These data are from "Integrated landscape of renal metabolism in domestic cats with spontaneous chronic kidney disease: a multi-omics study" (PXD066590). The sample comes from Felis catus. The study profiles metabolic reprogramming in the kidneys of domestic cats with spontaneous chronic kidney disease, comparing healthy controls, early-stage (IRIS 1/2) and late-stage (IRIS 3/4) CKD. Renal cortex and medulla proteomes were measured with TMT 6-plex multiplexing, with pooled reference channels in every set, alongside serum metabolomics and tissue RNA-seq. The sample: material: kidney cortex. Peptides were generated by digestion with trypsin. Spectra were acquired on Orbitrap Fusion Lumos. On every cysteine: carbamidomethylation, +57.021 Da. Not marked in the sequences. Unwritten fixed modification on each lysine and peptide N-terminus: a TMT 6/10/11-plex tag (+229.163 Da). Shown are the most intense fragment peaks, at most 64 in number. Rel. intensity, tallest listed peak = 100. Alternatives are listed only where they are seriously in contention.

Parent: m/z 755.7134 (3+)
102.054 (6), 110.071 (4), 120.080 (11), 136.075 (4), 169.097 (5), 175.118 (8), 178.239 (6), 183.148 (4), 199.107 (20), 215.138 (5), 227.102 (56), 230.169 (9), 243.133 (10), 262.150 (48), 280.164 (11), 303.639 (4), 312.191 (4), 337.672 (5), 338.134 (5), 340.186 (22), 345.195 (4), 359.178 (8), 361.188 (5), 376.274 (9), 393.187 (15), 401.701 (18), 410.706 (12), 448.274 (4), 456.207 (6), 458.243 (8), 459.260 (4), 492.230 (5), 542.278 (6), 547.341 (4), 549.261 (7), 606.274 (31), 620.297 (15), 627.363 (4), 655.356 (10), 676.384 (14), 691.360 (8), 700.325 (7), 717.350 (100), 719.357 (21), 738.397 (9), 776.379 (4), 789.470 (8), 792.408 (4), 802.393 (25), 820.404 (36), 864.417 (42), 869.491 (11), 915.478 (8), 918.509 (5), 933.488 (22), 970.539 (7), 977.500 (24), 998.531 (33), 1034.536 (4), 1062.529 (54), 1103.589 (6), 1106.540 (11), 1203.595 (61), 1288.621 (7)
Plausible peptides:
1. DM(ox)NLTLEPEIFPAATDSR (confidence 99%)
PTMs: oxidation on M2; Formula: C95[13C]4H158N23[15N]O34S; Cleavages seen: 15 of 17; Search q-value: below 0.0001; Protein: N-acyl-aliphatic-L-amino acid amidohydrolase (GFUS, A0ABI8A0W7); Location: 383-400; Measured neutral mass: 2264.118 Da; Order taken from the database: A14-D16
Peak labels: 175.118: y1 | 262.150: y2 | 549.261: y5 | 620.297: y6 | 717.350: y7 | 359.178: y7++ | 864.417: y8 | 977.500: y9 | 1106.540: y10 | 1203.595: y11 | 345.195: b1 | 492.230: b2 | 606.274: b3 | 719.357: b4 | 820.404: b5 | 933.488: b6 | 1062.529: b7 | 1288.621: b9 | 700.325: y7-NH3 | 542.278: b3-CH4SO | 655.356: b4-CH4SO | 802.393: b5-H2O | 869.491: b6-CH4SO | 915.478: b6-H2O | 998.531: b7-CH4SO | 691.360: a4 | 792.408: a5 | 1034.536: a7 | 169.097: int PA | 199.107: int EP-CO | 215.138: int LT | 227.102: int EP | 243.133: int LE | 340.186: int LEP | 456.207: int PAATD | 102.054: imm E | 120.080: imm F | 230.169: cleaved tag